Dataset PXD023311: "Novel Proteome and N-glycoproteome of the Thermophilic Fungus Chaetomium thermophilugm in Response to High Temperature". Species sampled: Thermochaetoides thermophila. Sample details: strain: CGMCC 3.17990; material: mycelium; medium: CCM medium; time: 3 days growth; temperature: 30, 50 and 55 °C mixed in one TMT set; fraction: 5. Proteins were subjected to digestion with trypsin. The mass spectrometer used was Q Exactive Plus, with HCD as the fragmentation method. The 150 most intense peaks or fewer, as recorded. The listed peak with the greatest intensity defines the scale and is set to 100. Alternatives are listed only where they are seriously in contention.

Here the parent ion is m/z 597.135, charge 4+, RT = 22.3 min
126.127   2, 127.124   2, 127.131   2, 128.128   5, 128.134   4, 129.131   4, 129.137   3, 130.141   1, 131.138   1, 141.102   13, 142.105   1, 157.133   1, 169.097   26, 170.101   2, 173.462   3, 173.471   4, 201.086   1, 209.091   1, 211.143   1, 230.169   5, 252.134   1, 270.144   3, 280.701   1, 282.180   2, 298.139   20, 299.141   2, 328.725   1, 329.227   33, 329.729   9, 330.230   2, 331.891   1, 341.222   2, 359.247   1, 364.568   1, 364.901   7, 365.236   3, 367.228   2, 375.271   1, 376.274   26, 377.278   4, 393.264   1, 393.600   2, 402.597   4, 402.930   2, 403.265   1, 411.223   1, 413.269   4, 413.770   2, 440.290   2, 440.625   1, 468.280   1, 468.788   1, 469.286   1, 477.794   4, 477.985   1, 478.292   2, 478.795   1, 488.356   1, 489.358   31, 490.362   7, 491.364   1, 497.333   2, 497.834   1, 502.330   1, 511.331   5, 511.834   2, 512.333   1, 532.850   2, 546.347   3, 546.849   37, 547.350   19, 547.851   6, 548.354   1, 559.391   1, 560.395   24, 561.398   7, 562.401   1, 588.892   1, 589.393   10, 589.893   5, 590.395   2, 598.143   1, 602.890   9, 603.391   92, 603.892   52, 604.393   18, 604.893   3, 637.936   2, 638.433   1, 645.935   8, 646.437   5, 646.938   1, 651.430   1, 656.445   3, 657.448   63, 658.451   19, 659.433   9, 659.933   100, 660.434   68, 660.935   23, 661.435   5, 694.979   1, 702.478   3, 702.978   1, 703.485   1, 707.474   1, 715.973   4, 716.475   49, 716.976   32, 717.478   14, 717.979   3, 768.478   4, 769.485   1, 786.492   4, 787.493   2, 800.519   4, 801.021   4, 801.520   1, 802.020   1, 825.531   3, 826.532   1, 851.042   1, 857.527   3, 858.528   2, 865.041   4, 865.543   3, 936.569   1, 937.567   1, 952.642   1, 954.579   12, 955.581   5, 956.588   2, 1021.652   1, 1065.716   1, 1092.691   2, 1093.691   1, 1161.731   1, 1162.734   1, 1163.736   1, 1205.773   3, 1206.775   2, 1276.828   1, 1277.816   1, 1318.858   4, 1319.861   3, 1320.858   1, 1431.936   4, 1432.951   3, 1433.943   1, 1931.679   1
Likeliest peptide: (tmt)-HTK(tmt)PVAIIIPAEPALK(tmt)
Confidence in the match: almost certain
Not ruled out: -
Explained intensity: 91%; Organism: Chaetomium thermophilum; Order not fixed by the main ion series: P4-V5
Marked peaks:
  659.933 b8^2+
  603.391 b7^2+
  660.434 b8^2+ 13C
  657.448 y4
  603.892 b7^2+ 13C
  716.475 b9^2+
  546.849 b6^2+
  329.227 y4^2+
  716.976 b9^2+ 13C
  489.358 y2
  169.097 internal PA
  376.274 y1
  560.395 y3
  660.935 b8^2+ 13C2
  298.139 internal PAE
  658.451 y4 13C
  547.350 b6^2+ 13C
  604.393 b7^2+ 13C2
  717.478 b9^2+ 13C2
  141.102 internal PA-CO
  954.579 y7
  329.729 y4^2+ 13C
  561.398 y3 13C
  490.362 y2 13C
  364.901 b6^3+
  547.851 b6^2+ 13C2
  511.331 b5^2+
  955.581 y7 13C
  230.169 tag ion
  128.128 tag reporter
  661.435 b8^2+ 13C3
  1318.858 b8
  413.269 b3^2+
  800.519 b11^2+
  1431.936 b9
  377.278 y1 13C
  786.492 y5
  801.021 b11^2+ 13C
  129.131 tag reporter
  402.597 b7^3+
  128.134 tag reporter
  477.794 y7^2+
  768.478 y5-H2O
  865.041 b12^2+
  857.527 y6
  365.236 b6^3+ 13C
  1205.773 b7
  604.893 b7^2+ 13C3
  865.543 b12^2+ 13C
  717.979 b9^2+ 13C3
  825.531 b3
  1319.861 b8 13C
  129.137 tag reporter
  1432.951 b9 13C
  299.141 internal PAE 13C
  282.180 internal IPA
  170.101 internal PA 13C
  127.124 tag reporter
  511.834 b5^2+ 13C
  787.493 y5 13C
  1206.775 b7 13C
  341.222 b5^3+
  127.131 tag reporter
  478.292 y7^2+ 13C
  440.290 b8^3+
  858.528 y6 13C
  956.588 y7 13C2
  1092.691 b6
  367.228 b1
  126.127 tag reporter
  413.770 b3^2+ 13C
  330.230 y4^2+ 13C2
  402.930 b7^3+ 13C
  1433.943 b9 13C2
  130.141 tag reporter
  411.223 internal IPAE
  1093.691 b6 13C
  440.625 b8^3+ 13C
  562.401 y3 13C2
  468.788 y7-H2O^2+
  477.985 b9^3+
  801.520 b11^2+ 13C2
  937.567 y7-H2O 13C
  142.105 internal PA-CO 13C
  936.569 y7-H2O
  826.532 b3 13C
  491.364 y2 13C2
  1320.858 b8 13C2
  769.485 y5-H2O 13C
  403.265 b7^3+ 13C2
  131.138 tag reporter
  1021.652 b5
  469.286 y7-H2O^2+ 13C
  201.086 internal AE
  548.354 b6^2+ 13C3
  512.333 b5^2+ 13C2
  1162.734 y9-H2O
  1163.736 y9-H2O 13C
  468.280 b2
  280.701 y3^2+
  707.474 b9-H2O^2+
  502.330 b5-H2O^2+
  211.143 internal IP
  802.020 b11^2+ 13C3
  359.247 y1-NH3
  478.795 y7^2+ 13C2